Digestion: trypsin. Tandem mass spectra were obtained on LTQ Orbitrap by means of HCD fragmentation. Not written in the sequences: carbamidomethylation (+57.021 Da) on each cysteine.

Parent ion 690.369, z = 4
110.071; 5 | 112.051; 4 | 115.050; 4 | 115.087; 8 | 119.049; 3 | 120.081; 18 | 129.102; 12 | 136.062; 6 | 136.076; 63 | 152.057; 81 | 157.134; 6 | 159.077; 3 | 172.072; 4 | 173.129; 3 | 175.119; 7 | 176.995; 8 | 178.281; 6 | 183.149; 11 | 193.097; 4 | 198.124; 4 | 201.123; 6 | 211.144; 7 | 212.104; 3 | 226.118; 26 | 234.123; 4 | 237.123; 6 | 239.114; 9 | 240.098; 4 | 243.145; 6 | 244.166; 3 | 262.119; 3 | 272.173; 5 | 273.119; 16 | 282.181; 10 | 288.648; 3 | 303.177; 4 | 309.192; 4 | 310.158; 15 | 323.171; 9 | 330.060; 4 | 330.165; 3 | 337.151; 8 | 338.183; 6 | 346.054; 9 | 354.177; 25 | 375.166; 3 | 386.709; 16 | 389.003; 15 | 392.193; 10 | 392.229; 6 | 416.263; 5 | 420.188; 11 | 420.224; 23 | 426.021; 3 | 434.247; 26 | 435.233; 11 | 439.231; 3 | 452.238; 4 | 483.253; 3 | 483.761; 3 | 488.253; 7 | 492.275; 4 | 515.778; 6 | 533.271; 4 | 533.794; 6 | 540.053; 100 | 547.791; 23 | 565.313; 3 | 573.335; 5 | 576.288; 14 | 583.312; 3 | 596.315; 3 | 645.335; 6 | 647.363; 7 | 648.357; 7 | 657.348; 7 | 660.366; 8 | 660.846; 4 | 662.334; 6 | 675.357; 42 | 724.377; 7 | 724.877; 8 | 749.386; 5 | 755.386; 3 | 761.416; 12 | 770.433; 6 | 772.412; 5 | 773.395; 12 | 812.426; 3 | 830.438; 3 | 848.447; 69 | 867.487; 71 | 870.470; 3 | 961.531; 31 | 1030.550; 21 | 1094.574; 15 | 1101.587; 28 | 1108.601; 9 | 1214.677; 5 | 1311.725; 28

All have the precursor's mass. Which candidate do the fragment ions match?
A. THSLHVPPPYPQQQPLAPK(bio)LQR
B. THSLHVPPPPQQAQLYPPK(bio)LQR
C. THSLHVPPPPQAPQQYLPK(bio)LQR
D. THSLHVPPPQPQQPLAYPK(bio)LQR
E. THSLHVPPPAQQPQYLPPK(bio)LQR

Option D.

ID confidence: strong, 90%
Annotation: imm H 110.071 | imm Y 136.076 | y1 175.119 | b2 239.114 | int. PLA 282.181 | b5^2 288.648 | y2 303.177 | int. PPQ 323.171 | b6^2 338.183 | int. QPQ 354.177 | b7^2 386.709 | y3 416.263 | int. PPPQ 420.224 | y5^2 434.247 | b8^2 435.233 | b4 439.231 | b13^3 483.253 | b9^2 483.761 | y6^2 515.778 | b10^2 547.791 | int. PK(bio)L 565.313 | b5 576.288 | b11^2 596.315 | int. PPPQPQ 645.335 | a6 647.363 | b6-H2O 657.348 | b6 675.357 | b13^2 724.377 | b13^2 13C 724.877 | y4 770.433 | b7 772.412 | y5 867.487 | y6 1030.550 | b10 1094.574 | y7 1101.587 | y8 1214.677 | y9 1311.725